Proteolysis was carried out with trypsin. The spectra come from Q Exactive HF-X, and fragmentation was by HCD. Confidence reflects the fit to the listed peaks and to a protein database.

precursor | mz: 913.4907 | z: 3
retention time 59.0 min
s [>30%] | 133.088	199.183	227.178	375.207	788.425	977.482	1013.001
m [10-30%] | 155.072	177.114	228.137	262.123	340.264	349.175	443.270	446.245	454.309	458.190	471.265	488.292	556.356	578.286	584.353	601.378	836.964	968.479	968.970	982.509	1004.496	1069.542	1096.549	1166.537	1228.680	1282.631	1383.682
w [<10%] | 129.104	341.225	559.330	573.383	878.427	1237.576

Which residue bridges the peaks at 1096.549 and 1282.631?
Delta = 186.082; match: tryptophan (W) (residue mass 186.079).

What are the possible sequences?
LILNFIAPTSGDITWNGHPITQSDK
Confidence: 0.99
Also possible: none found

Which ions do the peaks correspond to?
349.175 [y3], 578.286 [y5], 788.425 [y7], 982.509 [y9], 1096.549 [y10], 1282.631 [y11], 1383.682 [y12], 878.427 [y16++], 977.482 [y18++], 1013.001 [y19++], 1069.542 [y20++], 227.178 [b2], 340.264 [b3], 454.309 [b4], 601.378 [b5], 129.104 [y1-H2O], 968.479 [y18-H2O++], 968.970 [y18-NH3++], 1004.496 [y19-NH3++], 584.353 [b5-NH3], 199.183 [a2], 573.383 [a5], 228.137 [internal LN], 262.123 [internal NF], 341.225 [internal ILN], 375.207 [internal LNF], 446.245 [internal NFIA], 458.190 [internal PTSGD], 488.292 [internal ILNF]

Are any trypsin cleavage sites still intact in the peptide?
Zero.

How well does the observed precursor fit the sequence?
The mass error is +15.6 ppm, as the calculated m/z is 913.4765.

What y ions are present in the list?
y3, y5, y7, y9, y10, y11, y12, y16, y18, y19 and y20.